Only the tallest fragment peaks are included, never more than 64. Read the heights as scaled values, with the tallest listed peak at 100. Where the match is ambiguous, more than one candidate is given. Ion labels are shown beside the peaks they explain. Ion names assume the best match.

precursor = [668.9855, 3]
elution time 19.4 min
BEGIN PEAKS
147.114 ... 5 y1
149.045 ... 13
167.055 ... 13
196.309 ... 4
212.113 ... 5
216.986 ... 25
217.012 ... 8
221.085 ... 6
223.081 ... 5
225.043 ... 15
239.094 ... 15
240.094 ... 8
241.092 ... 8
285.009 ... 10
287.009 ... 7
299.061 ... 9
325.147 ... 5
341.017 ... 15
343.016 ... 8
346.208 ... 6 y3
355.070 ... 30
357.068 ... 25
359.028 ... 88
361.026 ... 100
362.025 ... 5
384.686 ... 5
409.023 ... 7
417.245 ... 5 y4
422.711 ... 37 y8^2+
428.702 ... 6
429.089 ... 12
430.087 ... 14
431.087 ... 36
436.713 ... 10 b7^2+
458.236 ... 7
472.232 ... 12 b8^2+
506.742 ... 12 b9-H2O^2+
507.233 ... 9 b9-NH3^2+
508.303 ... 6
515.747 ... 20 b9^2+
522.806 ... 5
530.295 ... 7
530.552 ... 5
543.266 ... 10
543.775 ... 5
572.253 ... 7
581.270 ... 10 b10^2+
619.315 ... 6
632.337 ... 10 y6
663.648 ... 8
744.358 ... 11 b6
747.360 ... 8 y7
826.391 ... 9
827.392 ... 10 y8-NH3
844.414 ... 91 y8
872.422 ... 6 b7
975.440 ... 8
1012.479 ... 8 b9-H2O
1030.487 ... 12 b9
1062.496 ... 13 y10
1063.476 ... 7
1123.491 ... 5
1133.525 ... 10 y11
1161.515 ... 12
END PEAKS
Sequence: KERNTDQASMPDNTAAQK 99%
Mods: none
Elemental formula: C79H133N27O32S
Monoisotopic mass: 2003.9331 Da
Precursor error: +0.8 ppm
Backbone bonds with an ion: 10 of 17
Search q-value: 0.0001

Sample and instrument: The sample under study is from Mus musculus. Sample conditions: strain: NRAS-mutated mouse melanoma cells; material: cultured melanoma cells; medium: HAM F-12 with 10% fetal bovine serum; extract: anti-ARAF immunoprecipitation, on-bead tryptic digest. The protease used was trypsin. Peptides were fragmented with HCD and the spectra were recorded on Q Exactive HF-X.